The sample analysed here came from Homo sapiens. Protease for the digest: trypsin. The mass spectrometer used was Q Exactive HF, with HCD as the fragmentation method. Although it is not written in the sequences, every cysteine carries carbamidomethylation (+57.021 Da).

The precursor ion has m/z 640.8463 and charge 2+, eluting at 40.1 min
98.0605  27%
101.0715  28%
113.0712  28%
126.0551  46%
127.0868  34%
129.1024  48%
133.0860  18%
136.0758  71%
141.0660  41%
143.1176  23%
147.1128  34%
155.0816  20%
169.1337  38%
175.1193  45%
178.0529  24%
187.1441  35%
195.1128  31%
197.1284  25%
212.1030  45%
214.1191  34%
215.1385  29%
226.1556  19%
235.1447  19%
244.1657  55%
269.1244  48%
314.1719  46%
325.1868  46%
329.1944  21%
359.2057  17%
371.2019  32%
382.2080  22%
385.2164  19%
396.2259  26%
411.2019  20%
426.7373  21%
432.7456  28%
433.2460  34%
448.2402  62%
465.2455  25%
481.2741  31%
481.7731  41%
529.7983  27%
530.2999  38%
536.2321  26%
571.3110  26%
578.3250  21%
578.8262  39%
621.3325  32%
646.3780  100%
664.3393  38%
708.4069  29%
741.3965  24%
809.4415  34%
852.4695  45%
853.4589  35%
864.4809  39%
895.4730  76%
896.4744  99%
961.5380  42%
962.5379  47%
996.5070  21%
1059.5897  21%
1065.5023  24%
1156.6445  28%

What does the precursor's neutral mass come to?
Computed: 1279.678 Da. Method: (m/z − 1.00728) × 2.

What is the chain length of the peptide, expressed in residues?
The peptide has 11 residues.

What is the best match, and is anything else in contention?
1) VNK[+43.0058]SYPSLTTK (prob. 0.90)

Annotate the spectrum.
646.3780 → y6
896.4744 → y8
136.0758 → imm. Y
129.1024 → y1-H2O
147.1128 → y1
809.4415 → y7
214.1191 → b2
385.2164 → b3